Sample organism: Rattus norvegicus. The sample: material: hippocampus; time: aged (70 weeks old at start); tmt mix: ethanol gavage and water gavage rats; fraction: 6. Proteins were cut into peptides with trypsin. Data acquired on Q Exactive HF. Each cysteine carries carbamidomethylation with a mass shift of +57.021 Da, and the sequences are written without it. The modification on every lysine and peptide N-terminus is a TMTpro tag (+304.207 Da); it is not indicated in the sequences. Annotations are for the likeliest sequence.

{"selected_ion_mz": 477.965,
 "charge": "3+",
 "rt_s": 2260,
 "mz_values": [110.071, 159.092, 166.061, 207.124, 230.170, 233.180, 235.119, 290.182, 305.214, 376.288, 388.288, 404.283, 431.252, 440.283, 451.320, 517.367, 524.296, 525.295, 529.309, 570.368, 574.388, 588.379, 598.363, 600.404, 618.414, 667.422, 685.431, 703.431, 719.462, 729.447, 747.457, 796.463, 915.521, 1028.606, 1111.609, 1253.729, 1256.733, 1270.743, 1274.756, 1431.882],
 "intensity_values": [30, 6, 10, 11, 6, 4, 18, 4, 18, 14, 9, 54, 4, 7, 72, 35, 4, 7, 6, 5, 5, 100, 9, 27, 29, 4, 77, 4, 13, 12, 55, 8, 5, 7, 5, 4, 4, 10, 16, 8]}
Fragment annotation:
451.320  y1 +K
588.379  y2 +H
685.431  y3 +P
915.521  y5 +TE
1028.606  y6 +I
404.283  b1 +V
517.367  b2 +I
618.414  b3 +T
747.457  b4 +E
570.368  y2-H2O
667.422  y3-H2O
796.463  y4-H2O
600.404  b3-H2O
729.447  b4-H2O
376.288  a1
719.462  a4
1431.882  precursor
207.124  int(PH-CO)
235.119  int(PH)
110.071  imm H
305.214  cleaved tag
Likeliest peptide: VITEPHK, probability 99%
Mods: only the fixed ones | Theoretical neutral mass: 1430.8742 Da | Share of listed intensity explained: 83% | Backbone bonds with an ion: 6 of 6 | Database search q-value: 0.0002 | Precursor neutral mass: 1430.873 Da | Order taken from the database: none